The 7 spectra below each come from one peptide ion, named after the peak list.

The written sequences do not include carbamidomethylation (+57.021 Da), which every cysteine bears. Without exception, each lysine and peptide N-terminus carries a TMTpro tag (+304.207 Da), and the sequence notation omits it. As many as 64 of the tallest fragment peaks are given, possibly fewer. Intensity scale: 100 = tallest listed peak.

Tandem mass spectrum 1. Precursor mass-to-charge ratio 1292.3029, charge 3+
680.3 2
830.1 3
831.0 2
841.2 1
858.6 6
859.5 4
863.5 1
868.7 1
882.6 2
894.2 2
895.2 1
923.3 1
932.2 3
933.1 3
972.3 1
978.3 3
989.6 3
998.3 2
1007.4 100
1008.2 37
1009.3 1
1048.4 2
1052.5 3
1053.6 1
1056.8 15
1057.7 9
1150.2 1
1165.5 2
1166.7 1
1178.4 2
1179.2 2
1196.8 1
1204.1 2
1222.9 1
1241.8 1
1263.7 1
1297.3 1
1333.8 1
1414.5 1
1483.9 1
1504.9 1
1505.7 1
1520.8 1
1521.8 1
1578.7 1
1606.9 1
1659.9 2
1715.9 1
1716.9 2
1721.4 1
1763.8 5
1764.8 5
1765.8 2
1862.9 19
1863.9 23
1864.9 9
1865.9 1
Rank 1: SGQDQLDSQQEGWVPEAGPGPLELGSEVSTSVMR - very likely
Calculated monoisotopic mass: 3873.8652 Da
Matched intensity: 61%
Residues whose order the peaks leave open: S1-W13, P15-E16, P19-L24, G25-V28, S29-R34
What each peak is: [(680.3, "y_6"), (1052.5, "y_10"), (830.1, "y_16^2+"), (858.6, "y_17^2+"), (894.2, "y_18^2+"), (1007.4, "y_20^2+"), (1056.8, "y_21^2+"), (1763.8, "b_13"), (882.6, "b_13^2+"), (1862.9, "b_14"), (1053.6, "y_10 M+1"), (1764.8, "b_13 M+1"), (1863.9, "b_14 M+1")]

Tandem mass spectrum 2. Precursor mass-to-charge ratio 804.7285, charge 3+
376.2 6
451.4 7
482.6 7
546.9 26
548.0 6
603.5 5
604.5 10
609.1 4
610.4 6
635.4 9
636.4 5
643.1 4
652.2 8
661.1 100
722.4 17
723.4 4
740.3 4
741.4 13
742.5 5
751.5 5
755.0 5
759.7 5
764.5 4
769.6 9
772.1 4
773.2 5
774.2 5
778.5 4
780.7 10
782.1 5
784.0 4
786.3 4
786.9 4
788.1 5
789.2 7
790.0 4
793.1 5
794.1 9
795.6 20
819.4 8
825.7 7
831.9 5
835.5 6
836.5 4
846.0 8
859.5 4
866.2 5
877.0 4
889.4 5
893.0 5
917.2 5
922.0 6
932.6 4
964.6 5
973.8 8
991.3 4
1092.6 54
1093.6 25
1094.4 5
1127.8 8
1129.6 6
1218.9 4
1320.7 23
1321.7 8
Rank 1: QAMSLEENLPCISCVSNR - very likely
Calculated monoisotopic mass: 2411.1568 Da
Matched intensity: 48%
Residues whose order the peaks leave open: Q1-E6, E7-N8, P10-I12, S13-V15, S16-R18
What each peak is: [(376.2, "y_3"), (722.4, "y_6"), (1092.6, "y_9"), (546.9, "y_9^2+"), (603.5, "y_10^2+"), (964.6, "b_6"), (604.5, "b_8^2+"), (1320.7, "b_9"), (661.1, "b_9^2+"), (635.4, "b_3 or y_5"), (780.7, "b_11-H2O^2+ or y_13-H2O^2+"), (846.0, "y_14^2+ or b_12^2+"), (723.4, "y_6 M+1"), (1321.7, "b_9 M+1")]

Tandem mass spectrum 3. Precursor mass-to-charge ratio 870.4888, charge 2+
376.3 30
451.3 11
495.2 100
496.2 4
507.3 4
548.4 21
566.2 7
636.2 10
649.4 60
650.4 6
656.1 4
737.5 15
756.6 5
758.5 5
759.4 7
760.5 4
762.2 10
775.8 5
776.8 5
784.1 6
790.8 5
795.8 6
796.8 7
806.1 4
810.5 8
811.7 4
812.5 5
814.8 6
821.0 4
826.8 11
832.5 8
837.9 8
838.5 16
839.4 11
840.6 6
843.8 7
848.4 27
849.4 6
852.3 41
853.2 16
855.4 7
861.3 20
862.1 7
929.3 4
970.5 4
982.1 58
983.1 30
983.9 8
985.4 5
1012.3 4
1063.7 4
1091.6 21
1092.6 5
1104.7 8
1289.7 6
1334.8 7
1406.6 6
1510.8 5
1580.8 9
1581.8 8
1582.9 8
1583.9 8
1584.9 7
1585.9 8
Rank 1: TTETEPQPTK - near certain
Calculated monoisotopic mass: 1738.9598 Da
Matched intensity: 30%
Residues whose order the peaks leave open: E5-Q7, P8-T9
What each peak is: [(451.3, "y_1"), (649.4, "y_3"), (1104.7, "y_7"), (1334.8, "y_9"), (507.3, "b_2"), (636.2, "b_3"), (737.5, "b_4"), (1091.6, "b_7"), (1289.7, "b_9"), (759.4, "y_4-H2O"), (848.4, "b_5-H2O"), (838.5, "a_5"), (1063.7, "a_7"), (861.3, "p-H2O^2+"), (650.4, "y_3 M+1"), (849.4, "b_5-H2O M+1"), (1092.6, "b_7 M+1")]

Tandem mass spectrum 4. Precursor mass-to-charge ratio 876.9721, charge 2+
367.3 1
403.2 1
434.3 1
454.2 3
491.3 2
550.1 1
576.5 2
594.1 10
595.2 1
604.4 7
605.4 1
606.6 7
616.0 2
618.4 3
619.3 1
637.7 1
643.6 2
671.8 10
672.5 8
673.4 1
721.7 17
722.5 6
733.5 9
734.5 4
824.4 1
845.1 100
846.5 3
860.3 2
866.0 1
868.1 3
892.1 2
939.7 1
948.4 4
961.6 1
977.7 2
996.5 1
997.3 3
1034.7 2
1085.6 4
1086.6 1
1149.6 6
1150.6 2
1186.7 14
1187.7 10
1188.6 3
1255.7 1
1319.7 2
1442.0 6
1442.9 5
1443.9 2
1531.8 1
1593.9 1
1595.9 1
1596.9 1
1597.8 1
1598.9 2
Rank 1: EGLPLM(+15.99)VFANWR - very likely
Calculated monoisotopic mass: 1751.9354 Da
Matched intensity: 7%
Residues whose order the peaks leave open: G2-L3, P4-R12
What each peak is: [(1149.6, "y_9"), (1319.7, "y_11"), (604.4, "b_3"), (868.1, "p-H2O^2+"), (605.4, "b_3 M+1"), (1150.6, "y_9 M+1")]

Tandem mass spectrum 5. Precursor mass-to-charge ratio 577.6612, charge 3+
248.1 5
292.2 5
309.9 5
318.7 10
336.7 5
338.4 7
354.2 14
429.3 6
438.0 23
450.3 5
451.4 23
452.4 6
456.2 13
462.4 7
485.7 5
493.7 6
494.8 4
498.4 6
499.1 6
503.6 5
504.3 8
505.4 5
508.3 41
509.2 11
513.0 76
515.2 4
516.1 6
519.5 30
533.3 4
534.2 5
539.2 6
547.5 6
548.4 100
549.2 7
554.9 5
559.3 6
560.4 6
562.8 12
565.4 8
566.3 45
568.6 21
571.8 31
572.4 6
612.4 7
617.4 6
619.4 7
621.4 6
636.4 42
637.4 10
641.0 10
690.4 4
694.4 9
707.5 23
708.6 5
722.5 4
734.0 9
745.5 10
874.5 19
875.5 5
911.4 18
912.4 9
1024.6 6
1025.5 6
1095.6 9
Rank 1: AQLQEYQDK - near certain
Calculated monoisotopic mass: 1729.9496 Da
Matched intensity: 40%
Residues whose order the peaks leave open: A1-Q2
What each peak is: [(451.4, "y_1"), (566.3, "y_2"), (694.4, "y_3"), (493.7, "y_5^2+"), (504.3, "b_2"), (617.4, "b_3"), (745.5, "b_4"), (874.5, "b_5"), (438.0, "b_5^2+"), (519.5, "b_6^2+"), (641.0, "b_8^2+"), (548.4, "y_2-H2O"), (571.8, "p-H2O^3+"), (452.4, "y_1 M+1"), (549.2, "y_2-H2O M+1"), (875.5, "b_5 M+1")]

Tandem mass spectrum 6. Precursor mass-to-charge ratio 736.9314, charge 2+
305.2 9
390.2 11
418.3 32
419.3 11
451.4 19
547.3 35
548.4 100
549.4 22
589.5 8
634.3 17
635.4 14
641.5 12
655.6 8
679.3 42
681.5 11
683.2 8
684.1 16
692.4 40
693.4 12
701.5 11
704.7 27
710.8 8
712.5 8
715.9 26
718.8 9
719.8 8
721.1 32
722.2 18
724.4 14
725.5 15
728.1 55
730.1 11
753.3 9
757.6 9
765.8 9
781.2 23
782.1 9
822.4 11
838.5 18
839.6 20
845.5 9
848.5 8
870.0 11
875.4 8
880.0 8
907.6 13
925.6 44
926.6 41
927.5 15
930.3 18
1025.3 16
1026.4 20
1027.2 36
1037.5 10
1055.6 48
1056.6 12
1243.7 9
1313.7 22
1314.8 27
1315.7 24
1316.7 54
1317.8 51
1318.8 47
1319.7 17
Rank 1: IESFGSPK - near certain
Calculated monoisotopic mass: 1471.8532 Da
Matched intensity: 43%
Residues whose order the peaks leave open: none
What each peak is: [(451.4, "y_1"), (548.4, "y_2"), (635.4, "y_3"), (692.4, "y_4"), (839.6, "y_5"), (926.6, "y_6"), (1055.6, "y_7"), (418.3, "b_1"), (547.3, "b_2"), (634.3, "b_3"), (838.5, "b_5"), (925.6, "b_6"), (907.6, "b_6-H2O"), (390.2, "a_1"), (728.1, "p-H2O^2+"), (419.3, "b_1 M+1"), (549.4, "y_2 M+1"), (693.4, "y_4 M+1"), (927.5, "y_6 M+1"), (1056.6, "y_7 M+1")]

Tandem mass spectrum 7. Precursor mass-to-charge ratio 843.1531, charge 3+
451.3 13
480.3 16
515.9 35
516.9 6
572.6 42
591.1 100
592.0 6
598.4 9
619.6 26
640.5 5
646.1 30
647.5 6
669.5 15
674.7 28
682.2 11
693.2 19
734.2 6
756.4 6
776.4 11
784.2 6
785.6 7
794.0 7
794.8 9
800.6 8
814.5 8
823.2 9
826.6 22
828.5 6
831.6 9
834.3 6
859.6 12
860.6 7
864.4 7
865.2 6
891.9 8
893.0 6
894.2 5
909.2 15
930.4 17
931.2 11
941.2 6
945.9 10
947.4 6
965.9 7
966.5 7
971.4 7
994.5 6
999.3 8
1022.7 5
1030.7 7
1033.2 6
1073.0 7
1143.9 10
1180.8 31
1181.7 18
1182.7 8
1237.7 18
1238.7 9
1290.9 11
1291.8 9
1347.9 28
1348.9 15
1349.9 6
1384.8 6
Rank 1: TQLVNVAIFGPPWMAFK - near certain
Calculated monoisotopic mass: 2526.4318 Da
Matched intensity: 65%
Residues whose order the peaks leave open: T1-L3, V4-N5, P11-W13
What each peak is: [(451.3, "y_1"), (598.4, "y_2"), (669.5, "y_3"), (800.6, "y_4"), (1180.8, "y_7"), (591.1, "y_7^2+"), (1237.7, "y_8"), (1384.8, "y_9"), (693.2, "y_9^2+"), (941.2, "y_14^2+"), (647.5, "b_3"), (860.6, "b_5"), (480.3, "b_6^2+"), (1030.7, "b_7"), (515.9, "b_7^2+"), (1143.9, "b_8"), (572.6, "b_8^2+"), (1290.9, "b_9"), (646.1, "b_9^2+"), (1347.9, "b_10"), (674.7, "b_10^2+"), (930.4, "b_14^2+"), (619.6, "y_8^2+ or a_3"), (1181.7, "y_7 M+1"), (1238.7, "y_8 M+1"), (1291.8, "b_9 M+1"), (1348.9, "b_10 M+1")]

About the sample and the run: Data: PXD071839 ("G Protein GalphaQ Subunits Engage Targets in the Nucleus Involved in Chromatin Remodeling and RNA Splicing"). The sample was prepared from Homo sapiens. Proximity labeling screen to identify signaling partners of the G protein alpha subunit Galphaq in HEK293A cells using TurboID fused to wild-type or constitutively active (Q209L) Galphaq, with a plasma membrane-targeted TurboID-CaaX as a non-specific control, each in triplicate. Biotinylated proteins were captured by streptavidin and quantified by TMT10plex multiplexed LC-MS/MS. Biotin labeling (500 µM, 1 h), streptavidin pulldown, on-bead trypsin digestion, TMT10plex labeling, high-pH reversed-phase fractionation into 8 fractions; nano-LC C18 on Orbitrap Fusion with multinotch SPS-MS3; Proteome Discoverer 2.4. Enzyme used for proteolysis: trypsin. Mass spectrometer: Orbitrap Fusion. Fragmentation method: CID. MS2 resolution: low (0.5 m/z tolerance).